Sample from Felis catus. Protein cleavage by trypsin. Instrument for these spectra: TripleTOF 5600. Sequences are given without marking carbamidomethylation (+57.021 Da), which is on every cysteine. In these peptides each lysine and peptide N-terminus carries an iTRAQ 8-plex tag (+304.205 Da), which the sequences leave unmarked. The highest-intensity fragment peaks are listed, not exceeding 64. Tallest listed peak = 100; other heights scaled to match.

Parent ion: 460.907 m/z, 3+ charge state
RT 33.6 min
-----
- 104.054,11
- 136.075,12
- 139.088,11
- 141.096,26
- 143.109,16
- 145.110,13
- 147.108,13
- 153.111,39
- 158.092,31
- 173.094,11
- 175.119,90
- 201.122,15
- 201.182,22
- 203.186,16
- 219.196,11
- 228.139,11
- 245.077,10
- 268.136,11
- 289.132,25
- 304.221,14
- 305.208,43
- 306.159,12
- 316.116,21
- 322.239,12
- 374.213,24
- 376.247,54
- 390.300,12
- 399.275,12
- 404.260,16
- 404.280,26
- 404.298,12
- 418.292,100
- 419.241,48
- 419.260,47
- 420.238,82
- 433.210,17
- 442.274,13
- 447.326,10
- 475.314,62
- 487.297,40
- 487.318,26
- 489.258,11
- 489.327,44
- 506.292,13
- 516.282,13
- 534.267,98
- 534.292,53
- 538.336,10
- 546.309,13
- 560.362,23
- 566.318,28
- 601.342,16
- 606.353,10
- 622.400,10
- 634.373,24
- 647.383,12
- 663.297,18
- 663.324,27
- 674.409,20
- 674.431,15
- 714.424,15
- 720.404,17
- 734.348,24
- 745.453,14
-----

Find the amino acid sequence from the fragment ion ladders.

The uncharged mass of the precursor at m/z 460.907 (3+) is 1379.699 Da.

y fragments, read from the C-terminus, starting with one water and one proton (19.018):
y1 175.119: +156.101 = R
y2 306.159: +131.040 = M
y3 419.241: +113.082 = L/I
y4 534.267: +115.026 = D
y5 663.324: +129.057 = E
y6 734.348: +71.024 = A
Difference between MH+ and the last y ion: 646.36 = a gap of unknown composition

Start at 1.007 (a proton) and follow the b series from the N-terminus:
b1 420.238: +419.231 = D with the terminal +304.21
b2 534.292: +114.054 = N

The complement of y 734.348 lies 113.07 from b 534.292: L/I

We match the spectrum to DNLAEDIMR, calculated mass 1379.702 Da. Caveat: nothing in these steps tells L from I.

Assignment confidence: 99%
Ion assignments:
mz,ion
175.119,y1 +R
306.159,y2 +M
419.241,y3 +I
534.267,y4 +D
663.324,y5 +E
734.348,y6 +A
420.238,b1 +D
534.292,b2 +N
158.092,y1-NH3
289.132,y2-NH3
516.282,b2-H2O
506.292,a2
316.116,internal AED
104.054,imm M